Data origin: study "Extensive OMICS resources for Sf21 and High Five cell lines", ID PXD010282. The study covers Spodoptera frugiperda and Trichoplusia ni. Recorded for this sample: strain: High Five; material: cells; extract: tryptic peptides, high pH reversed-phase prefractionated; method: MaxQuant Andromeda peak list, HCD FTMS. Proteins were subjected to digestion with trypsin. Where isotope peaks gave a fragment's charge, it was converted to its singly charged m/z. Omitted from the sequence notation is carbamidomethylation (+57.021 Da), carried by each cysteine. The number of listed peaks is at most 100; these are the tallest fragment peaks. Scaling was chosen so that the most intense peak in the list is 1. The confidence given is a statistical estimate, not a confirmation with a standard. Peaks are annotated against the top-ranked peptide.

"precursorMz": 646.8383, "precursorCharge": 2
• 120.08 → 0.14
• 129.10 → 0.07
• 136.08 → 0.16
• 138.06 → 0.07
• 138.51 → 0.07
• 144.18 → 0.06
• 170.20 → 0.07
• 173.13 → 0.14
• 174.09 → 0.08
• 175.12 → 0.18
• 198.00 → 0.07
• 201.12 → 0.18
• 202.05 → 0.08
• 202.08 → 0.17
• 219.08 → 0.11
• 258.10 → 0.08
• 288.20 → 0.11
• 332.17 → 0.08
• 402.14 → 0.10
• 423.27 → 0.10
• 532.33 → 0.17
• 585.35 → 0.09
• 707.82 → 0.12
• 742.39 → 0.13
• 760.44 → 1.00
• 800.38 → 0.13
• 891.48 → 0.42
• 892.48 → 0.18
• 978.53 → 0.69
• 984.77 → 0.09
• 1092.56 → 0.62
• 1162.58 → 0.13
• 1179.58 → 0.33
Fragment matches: 173.13 a2, 174.09 int(SN-CO), 175.12 y1, 201.12 b2, 202.08 int(SN), 219.08 int(SM), 288.20 y2, 532.33 y4, 760.44 y6, 891.48 y7, 1092.56 y9, 1179.58 y10
Suggested sequence: LSNSMIDMLIR (0.99)
Chemical formula: C54H97N15O17S2
Calculated mass: 1291.6628 Da
Precursor error: -0.6 ppm
Share of listed intensity explained: 56%
Bonds covered: 7 of 10
Source protein: Telomerase reverse transcriptase (LOC113495296, A0A7E5VNM5)
Organism: Trichoplusia ni
Measured neutral mass: 1291.662 Da
Order not fixed by the main ion series: N3-S4, I6-D7, M8-L9